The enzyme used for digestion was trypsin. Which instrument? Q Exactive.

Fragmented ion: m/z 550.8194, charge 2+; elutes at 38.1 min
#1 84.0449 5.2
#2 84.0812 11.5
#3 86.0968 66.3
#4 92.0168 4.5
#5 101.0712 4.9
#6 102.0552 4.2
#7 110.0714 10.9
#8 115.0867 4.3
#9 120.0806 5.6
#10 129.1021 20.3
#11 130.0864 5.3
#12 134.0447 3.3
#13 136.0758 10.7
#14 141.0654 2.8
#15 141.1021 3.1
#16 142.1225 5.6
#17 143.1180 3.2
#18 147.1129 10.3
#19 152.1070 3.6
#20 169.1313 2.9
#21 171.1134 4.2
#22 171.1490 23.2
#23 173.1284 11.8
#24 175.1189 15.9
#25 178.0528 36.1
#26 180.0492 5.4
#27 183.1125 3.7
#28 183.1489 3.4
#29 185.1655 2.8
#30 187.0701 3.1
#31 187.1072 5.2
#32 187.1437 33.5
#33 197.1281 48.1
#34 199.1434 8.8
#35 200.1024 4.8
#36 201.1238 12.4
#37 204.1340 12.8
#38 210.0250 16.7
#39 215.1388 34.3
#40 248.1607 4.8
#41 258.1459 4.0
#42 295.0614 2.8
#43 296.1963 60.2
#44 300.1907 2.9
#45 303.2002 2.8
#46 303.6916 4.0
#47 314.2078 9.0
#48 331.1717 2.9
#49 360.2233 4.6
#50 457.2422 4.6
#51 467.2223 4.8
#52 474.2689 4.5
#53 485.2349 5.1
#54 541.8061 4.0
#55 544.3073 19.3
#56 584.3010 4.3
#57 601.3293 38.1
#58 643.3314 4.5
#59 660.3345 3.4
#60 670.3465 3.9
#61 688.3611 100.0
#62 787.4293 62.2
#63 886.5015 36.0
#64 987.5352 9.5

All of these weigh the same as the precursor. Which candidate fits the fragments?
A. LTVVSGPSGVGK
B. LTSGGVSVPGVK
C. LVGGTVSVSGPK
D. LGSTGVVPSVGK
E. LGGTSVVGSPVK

A: LTVVSGPSGVGK. Match counts for b and y ions: 11 for A, 5 for B, 2 for C, 6 for D and 3 for E.

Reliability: 99%
Fragment annotation:
m/z 147.1129: y1 +K
m/z 204.1340: y2 +G
m/z 303.2002: y3 +V
m/z 360.2233: y4 +G
m/z 544.3073: y6 +PS
m/z 601.3293: y7 +G
m/z 688.3611: y8 +S
m/z 787.4293: y9 +V
m/z 886.5015: y10 +V
m/z 215.1388: b2 +LT
m/z 314.2078: b3 +V
m/z 129.1021: y1-H2O
m/z 130.0864: y1-NH3
m/z 187.1072: y2-NH3
m/z 584.3010: y7-NH3
m/z 670.3465: y8-H2O
m/z 197.1281: b2-H2O
m/z 296.1963: b3-H2O
m/z 187.1437: a2
m/z 171.1490: internal VV-CO
m/z 173.1284: internal TV-CO
m/z 183.1125: internal TV-H2O
m/z 199.1434: internal VV
m/z 201.1238: internal TV
m/z 300.1907: internal TVV
m/z 84.0812: K-NH3 immonium
m/z 86.0968: L/I immonium